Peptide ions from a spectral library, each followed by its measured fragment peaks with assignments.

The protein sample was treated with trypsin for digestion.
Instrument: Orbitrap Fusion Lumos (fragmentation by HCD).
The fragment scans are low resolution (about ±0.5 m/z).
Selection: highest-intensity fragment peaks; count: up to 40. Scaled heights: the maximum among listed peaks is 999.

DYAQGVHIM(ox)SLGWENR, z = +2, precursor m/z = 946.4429
  251.1; 283 "a2"
  279.0; 177 "b2"
  418.8; 159
  535.2; 273 "b5"
  546.1; 141
  629.9; 316 "y10++"
  630.8; 137
  661.3; 186 "y5"
  674.8; 154
  713.2; 149
  731.6; 221
  743.4; 138 "a7"
  763.6; 178
  771.3; 261 "b7"
  773.2; 142
  808.1; 169
  818.2; 182
  856.6; 152
  857.5; 280
  861.4; 155 "y7"
  866.5; 211 "b8-H2O"
  906.3; 368
  914.7; 999
  915.5; 259
  926.5; 168
  928.5; 197
  929.6; 333
  938.1; 422
  939.2; 181
  1008.8; 143
  1057.6; 295
  1058.7; 164
  1194.6; 558
  1195.6; 158
  1196.6; 159
  1258.6; 170 "y10"
  1273.6; 270
  1350.6; 250
  1351.8; 167
  1414.8; 177 "y12"
Confidence: firm, 99%

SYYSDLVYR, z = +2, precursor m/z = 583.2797
  175.2; 63 "y1"
  178.0; 31
  213.1; 30
  223.1; 771 "a2"
  224.1; 74
  251.1; 192 "b2"
  299.1; 38
  316.1; 28
  321.2; 54 "y2-NH3"
  338.2; 50 "y2"
  366.1; 34
  414.2; 35 "b3"
  437.3; 82 "y3"
  447.1; 55
  466.2; 29
  479.2; 29
  484.2; 26
  518.5; 31
  519.4; 35
  543.7; 29
  550.4; 197 "y4"
  551.4; 61 "y4 iso1"
  561.3; 34
  565.3; 51
  574.4; 43 "p-H2O++"
  663.4; 32
  665.4; 193 "y5"
  666.4; 86 "y5 iso1"
  732.5; 35
  734.4; 27 "y6-H2O"
  752.4; 547 "y6"
  753.4; 204 "y6 iso1"
  754.2; 32
  795.4; 30
  852.4; 28
  897.5; 34 "y7-H2O"
  898.5; 50 "y7-NH3"
  915.5; 999 "y7"
  916.5; 410 "y7 iso1"
  917.6; 30
Confidence: firm, 99%